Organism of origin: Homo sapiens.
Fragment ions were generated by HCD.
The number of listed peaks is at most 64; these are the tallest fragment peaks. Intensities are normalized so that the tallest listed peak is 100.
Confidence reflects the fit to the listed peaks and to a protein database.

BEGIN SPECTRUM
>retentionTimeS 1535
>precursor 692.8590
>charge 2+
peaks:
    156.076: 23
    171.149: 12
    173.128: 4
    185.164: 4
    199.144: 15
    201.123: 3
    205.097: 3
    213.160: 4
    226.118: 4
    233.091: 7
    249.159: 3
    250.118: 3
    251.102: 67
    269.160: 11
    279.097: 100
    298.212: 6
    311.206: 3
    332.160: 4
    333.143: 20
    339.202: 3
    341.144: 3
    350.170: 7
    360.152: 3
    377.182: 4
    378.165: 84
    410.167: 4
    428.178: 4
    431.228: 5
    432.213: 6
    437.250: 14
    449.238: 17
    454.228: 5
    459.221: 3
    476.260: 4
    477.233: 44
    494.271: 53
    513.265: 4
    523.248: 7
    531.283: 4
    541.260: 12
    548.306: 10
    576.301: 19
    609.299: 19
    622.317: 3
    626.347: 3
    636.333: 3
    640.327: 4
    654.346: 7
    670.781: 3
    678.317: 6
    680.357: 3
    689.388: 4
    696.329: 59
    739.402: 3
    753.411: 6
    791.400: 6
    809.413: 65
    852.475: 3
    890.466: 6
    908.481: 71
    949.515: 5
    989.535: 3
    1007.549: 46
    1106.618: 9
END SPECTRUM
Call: N[+0.9840]YVVVLSDGPALH
Chance of being right: 99%
PTMs: deamidation on N1
Chemical formula: C63H97N15O20
Calculated mass: 1383.7034 Da
Bond coverage: 10 of 12
Precursor neutral mass: 1383.703 Da
Residues whose order the peaks leave open: N1-Y2, P10-A11
Assignments: 156.076 y1; 171.149 int VV-CO; 173.128 int LS-CO; 185.164 int VL-CO; 199.144 int VV; 201.123 int LS; 213.160 int VL; 226.118 int GPA; 251.102 a2; 269.160 y2; 279.097 b2; 298.212 int VVV; 339.202 int GPAL; 341.144 int DGPA; 350.170 a3; 360.152 b3-H2O; 378.165 b3; 437.250 y4; 449.238 a4; 459.221 b4-H2O; 477.233 b4; 494.271 y5; 548.306 a5; 576.301 b5; 609.299 y6; 678.317 y7-H2O; 689.388 b6; 696.329 y7; 791.400 y8-H2O; 809.413 y8; 890.466 y9-H2O; 908.481 y9; 989.535 y10-H2O; 1007.549 y10; 1106.618 y11